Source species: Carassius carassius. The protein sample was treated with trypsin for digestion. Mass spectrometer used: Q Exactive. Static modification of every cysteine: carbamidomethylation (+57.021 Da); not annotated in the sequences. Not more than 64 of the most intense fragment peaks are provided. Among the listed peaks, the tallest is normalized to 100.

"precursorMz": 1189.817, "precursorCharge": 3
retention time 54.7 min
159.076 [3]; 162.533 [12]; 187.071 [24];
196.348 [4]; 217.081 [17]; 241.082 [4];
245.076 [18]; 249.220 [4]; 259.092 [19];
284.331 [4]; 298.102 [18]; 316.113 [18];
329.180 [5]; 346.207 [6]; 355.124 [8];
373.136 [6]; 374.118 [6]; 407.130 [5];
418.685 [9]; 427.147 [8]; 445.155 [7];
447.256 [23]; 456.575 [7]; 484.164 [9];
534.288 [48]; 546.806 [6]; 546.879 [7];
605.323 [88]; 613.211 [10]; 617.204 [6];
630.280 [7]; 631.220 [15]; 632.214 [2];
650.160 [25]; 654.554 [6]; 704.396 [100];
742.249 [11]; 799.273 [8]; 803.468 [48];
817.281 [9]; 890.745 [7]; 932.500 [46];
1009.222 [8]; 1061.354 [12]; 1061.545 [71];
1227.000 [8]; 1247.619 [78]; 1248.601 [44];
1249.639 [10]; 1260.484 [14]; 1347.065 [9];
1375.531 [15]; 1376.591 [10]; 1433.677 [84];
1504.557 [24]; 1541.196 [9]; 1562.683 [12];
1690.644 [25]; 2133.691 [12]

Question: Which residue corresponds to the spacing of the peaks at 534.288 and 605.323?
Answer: Gap: 71.035 | Match: alanine (A) | Residue mass: 71.037

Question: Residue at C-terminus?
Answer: Lysine [K].

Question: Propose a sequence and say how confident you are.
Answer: DEEGGEEEGEKGEEGEGEEEGEGEEEVVASTQAK, 99%

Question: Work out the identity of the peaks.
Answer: 704.40 y7; 605.32 y6; 1433.68 y14; 1247.62 y12; 1061.55 y10; 534.29 y5; 803.47 y8; 932.50 y9; 1690.64 b16; 1504.56 b14; 187.07 internal EG; 447.26 y4; 259.09 internal EE; 298.10 internal EEG-H2O; 245.08 b2; 316.11 internal EEG; 217.08 a2; 1375.53 b13; 1061.35 b10; 1347.07 y26++; 445.16 internal GEEE; 373.14 internal EEGG; 617.20 b6; 374.12 b3; 346.21 y3; 329.18 y3-NH3; 241.08 internal EE-H2O; 159.08 internal AS

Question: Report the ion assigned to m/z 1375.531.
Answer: m/z: 1375.531 | Ion: b13 | Description: the first 13 residues (DEEGGEEEGEKGE), charge 1+